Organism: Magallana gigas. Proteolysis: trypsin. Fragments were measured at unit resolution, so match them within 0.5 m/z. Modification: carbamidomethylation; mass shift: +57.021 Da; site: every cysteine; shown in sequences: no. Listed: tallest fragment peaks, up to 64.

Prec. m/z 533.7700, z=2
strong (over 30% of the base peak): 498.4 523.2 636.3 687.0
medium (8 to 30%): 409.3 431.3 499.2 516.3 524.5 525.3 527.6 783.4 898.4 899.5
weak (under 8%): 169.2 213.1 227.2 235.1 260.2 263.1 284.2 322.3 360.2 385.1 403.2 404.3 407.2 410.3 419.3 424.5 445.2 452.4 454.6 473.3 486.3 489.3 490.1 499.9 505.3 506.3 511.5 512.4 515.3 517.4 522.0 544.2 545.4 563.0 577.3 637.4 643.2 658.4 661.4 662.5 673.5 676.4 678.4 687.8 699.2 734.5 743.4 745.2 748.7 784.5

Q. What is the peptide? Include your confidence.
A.
#1 APDFINSFR - 0.99

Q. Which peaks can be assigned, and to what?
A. 322.3 (y2), 409.3 (y3), 523.2 (y4), 636.3 (y5), 783.4 (y6), 898.4 (y7), 498.4 (y8(2+)), 169.2 (b2), 284.2 (b3), 431.3 (b4), 658.4 (b6), 505.3 (y4-H2O), 506.3 (y4-NH3), 403.2 (a4), 516.3 (a5), 524.5 (precursor-H2O(2+)), 410.3 (y3+i), 637.4 (y5+i), 784.5 (y6+i), 899.5 (y7+i)

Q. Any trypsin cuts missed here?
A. No missed sites.

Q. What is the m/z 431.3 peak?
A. Peak m/z 431.3 -> b4: the first 4 residues (APDF), charge 1+.